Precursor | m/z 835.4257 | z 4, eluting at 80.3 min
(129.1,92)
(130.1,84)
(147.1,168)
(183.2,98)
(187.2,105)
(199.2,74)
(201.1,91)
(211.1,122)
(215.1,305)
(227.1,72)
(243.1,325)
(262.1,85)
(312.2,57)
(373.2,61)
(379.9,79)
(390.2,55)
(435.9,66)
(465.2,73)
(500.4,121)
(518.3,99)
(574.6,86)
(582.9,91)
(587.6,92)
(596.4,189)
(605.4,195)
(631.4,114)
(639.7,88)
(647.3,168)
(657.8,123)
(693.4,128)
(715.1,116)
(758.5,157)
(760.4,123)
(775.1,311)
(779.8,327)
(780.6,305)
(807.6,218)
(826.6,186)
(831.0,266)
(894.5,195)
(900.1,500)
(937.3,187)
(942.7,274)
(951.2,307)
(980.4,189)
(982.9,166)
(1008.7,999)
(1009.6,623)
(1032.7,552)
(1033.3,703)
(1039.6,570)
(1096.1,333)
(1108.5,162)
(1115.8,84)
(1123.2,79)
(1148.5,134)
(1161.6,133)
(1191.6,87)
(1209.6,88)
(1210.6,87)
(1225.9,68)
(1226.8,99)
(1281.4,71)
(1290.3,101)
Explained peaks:
- 147.1: y1+
- 262.1: y2+
- 390.2: y3+
- 518.3: y4+
- 647.3: y5+
- 760.4: y6+
- 1148.5: y9+
- 900.1: y22+++
- 942.7: y23+++
- 980.4: y24+++
- 1033.3: y26+++
- 243.1: b2+
- 639.7: b11++
- 1039.6: b18++
- 693.4: b18+++
- 1096.1: b19++
- 1161.6: b20++
- 775.1: b20+++
- 1225.9: b21++
- 1290.3: b22++
- 129.1: y1-H2O+
- 215.1: a2+
- 831.0: precursor-H2O++++
Best match: IEASLQHEITRLTNENLDLMEQLEKQDK
Confidence in the match: 99%
Alternatives: n/a
Bonds covered: 15 of 27
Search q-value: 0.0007
Organism: Mus musculus

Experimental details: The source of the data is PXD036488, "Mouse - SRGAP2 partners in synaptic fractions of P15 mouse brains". Species of origin: Mus musculus. Sample details: strain: Swiss; material: brain synaptic membrane fraction; time: postnatal day 15; extract: co-immunoprecipitation, on-bead tryptic digest. Proteins were proteolysed with trypsin. For these measurements the instrument was Orbitrap Fusion and fragmentation was done by HCD. Fragment m/z values are accurate only to about 0.5.